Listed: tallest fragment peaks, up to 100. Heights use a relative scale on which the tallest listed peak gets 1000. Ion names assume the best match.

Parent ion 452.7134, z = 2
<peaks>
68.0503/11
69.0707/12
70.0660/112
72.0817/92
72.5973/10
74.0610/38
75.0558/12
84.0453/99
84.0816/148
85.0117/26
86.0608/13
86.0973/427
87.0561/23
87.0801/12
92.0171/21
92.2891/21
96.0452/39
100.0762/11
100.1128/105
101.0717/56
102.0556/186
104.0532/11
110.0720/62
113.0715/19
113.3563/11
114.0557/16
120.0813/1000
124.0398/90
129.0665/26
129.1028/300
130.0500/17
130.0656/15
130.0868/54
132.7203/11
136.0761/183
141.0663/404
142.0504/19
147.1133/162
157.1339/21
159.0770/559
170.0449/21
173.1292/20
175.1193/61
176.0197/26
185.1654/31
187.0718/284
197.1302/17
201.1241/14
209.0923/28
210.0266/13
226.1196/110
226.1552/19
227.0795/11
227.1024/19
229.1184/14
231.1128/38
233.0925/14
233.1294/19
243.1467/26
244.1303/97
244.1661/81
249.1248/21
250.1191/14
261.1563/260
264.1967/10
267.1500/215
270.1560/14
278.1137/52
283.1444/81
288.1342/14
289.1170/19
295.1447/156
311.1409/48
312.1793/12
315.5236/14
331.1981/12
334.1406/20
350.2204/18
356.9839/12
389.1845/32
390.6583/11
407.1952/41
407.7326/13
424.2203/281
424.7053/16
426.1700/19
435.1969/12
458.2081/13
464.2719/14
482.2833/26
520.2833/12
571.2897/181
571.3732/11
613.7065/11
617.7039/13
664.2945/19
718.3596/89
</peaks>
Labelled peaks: 147.1133 y1 +K, 261.1563 y2 +N, 424.2203 y3 +Y, 571.2897 y4 +F, 718.3596 y5 +F, 187.0718 b2 +GE, 334.1406 b3 +F, 129.1028 y1-H2O, 130.0868 y1-NH3, 243.1467 y2-H2O, 244.1303 y2-NH3, 407.1952 y3-NH3, 159.0770 a2, 250.1191 internal YN-CO, 267.1500 internal FF-CO, 278.1137 internal YN, 283.1444 internal FY-CO, 295.1447 internal FF, 311.1409 internal FY, 458.2081 internal FFY, 84.0453 Imm-E-H2O, 84.0816 Imm-K-NH3, 87.0561 Imm-N, 102.0556 Imm-E, 120.0813 Imm-F, 136.0761 Imm-Y
Interpretation: GEFFYNK - confident
Modifications: none
Mass error: -0.5 ppm
Matched intensity: 63%
Backbone bonds with an ion: 5 of 6
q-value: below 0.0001
Neutral mass: 903.412 Da
Order taken from the database: G1-E2

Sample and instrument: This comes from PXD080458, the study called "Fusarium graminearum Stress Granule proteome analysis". The sample was sourced from Fusarium graminearum. Digestion: trypsin. Mass spectrometer used: Q Exactive.